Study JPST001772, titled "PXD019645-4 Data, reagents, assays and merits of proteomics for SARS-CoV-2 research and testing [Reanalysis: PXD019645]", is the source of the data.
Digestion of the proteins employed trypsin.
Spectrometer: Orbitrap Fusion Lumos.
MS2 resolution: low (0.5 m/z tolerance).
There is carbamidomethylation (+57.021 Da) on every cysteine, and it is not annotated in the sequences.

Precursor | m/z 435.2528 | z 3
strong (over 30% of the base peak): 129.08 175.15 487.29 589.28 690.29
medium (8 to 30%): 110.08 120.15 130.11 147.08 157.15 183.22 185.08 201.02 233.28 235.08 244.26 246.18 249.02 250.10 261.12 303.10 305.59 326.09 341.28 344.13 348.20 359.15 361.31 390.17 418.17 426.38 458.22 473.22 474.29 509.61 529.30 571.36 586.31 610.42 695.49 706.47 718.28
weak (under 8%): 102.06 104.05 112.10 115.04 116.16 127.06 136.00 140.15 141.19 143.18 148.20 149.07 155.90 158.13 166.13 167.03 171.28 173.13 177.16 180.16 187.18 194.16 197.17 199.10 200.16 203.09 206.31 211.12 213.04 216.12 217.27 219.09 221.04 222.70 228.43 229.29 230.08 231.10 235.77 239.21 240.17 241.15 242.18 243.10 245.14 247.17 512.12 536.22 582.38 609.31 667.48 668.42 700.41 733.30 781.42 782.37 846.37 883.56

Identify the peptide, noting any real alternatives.
KVETLM[Oxidation]VPSKR [0.99]

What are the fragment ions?
y1+ at 175.15, y2+ at 303.10, y3+ at 390.17, y4+ at 487.29, y4++ at 244.26, y5+ at 586.31, y6+ at 733.30, y7+ at 846.37, b4+ at 458.22, b5+ at 571.36, b6+ at 718.28, b2-NH3+ at 211.12

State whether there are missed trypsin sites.
The number of missed sites is 2: after K1 and K10.

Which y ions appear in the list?
y1, y2, y3, y4, y5, y6 and y7.

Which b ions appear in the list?
b4, b5 and b6.

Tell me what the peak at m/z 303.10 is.
m/z 303.10 represents y2+, namely the last 2 residues (KR), charge 1+.